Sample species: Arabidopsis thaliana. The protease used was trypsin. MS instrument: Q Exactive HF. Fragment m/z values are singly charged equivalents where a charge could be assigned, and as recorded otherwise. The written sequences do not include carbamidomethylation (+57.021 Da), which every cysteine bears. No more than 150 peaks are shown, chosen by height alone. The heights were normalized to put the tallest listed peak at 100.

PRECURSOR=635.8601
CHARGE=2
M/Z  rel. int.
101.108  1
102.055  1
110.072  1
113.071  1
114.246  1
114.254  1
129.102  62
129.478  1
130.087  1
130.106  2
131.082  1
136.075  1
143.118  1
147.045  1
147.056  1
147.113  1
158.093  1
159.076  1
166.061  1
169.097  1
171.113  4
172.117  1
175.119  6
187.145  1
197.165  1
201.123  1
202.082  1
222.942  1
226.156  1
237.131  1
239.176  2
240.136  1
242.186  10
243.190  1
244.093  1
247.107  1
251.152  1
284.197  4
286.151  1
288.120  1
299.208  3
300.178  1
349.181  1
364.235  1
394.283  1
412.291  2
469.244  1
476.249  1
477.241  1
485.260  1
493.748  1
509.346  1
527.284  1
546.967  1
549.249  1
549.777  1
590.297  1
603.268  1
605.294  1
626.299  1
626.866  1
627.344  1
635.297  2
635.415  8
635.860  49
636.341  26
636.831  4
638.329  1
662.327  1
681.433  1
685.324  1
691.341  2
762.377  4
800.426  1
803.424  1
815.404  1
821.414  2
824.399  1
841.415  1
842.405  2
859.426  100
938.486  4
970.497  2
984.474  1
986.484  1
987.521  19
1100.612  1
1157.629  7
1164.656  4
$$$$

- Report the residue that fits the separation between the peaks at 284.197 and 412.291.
  Delta = 128.094; match: lysine (K) (residue mass 128.095).

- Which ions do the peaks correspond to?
  101.11 immonium K, 102.06 immonium E, 143.12 a2, 158.09 y1-NH3, 169.10 internal PA, 171.11 b2, 172.12 b2 M+1, 175.12 y1, 226.16 internal KP, 242.19 internal LK, 243.19 internal LK M+1, 284.20 b3, 286.15 y2-H2O, 299.21 internal GLK, 394.28 b4-H2O, 412.29 b4, 476.25 y4, 485.26 y9-H2O^2+, 509.35 b5, 627.34 p-NH3^2+, 635.86 p^2+, 681.43 b7, 691.34 y6, 762.38 y7, 841.42 y8-H2O, 842.41 y8-NH3, 859.43 y8, 970.50 y9-NH3, 987.52 y9, 1100.61 y10, 1157.63 y11

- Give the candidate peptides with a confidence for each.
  {"IGLKPATNTAER": "confident, 99%"}

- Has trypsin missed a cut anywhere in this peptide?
  Missed cleavages: none.